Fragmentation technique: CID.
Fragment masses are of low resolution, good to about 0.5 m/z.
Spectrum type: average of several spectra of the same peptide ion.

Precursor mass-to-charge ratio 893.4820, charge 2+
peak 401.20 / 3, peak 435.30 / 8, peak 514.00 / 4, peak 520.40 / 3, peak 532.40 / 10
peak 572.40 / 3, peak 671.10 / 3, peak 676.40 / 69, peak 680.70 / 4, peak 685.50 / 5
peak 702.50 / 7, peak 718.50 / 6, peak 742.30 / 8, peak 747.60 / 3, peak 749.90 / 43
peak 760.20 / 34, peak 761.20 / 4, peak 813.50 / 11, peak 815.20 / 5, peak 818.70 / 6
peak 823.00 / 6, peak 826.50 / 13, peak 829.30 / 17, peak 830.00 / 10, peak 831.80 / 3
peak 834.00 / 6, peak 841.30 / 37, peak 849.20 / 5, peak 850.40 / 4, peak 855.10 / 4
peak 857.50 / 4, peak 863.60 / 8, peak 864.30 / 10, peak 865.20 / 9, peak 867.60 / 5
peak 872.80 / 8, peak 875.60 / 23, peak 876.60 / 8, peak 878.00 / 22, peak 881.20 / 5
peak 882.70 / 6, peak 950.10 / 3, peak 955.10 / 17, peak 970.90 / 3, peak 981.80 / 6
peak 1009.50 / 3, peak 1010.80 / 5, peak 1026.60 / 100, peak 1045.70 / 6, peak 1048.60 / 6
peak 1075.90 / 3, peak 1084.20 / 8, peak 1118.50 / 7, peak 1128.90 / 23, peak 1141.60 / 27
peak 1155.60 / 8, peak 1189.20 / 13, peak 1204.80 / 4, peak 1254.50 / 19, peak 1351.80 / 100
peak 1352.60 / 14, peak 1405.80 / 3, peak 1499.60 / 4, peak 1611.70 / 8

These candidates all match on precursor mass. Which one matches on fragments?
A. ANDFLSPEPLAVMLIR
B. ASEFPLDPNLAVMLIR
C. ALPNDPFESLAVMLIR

Which one? B, ASEFPLDPNLAVMLIR.

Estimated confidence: 99%
Peak labels: {"401.20": "y3", "435.30": "b4", "532.40": "y4", "676.40": "y12++", "685.50": "y6-NH3", "702.50": "y6", "742.30": "b7-H2O", "749.90": "y13++", "760.20": "b7", "761.20": "b7 M+1", "829.30": "a8", "857.50": "b8", "1009.50": "y9-NH3", "1026.60": "y9", "1141.60": "y10", "1155.60": "b11", "1254.50": "b12 or y11", "1351.80": "y12", "1611.70": "b15"}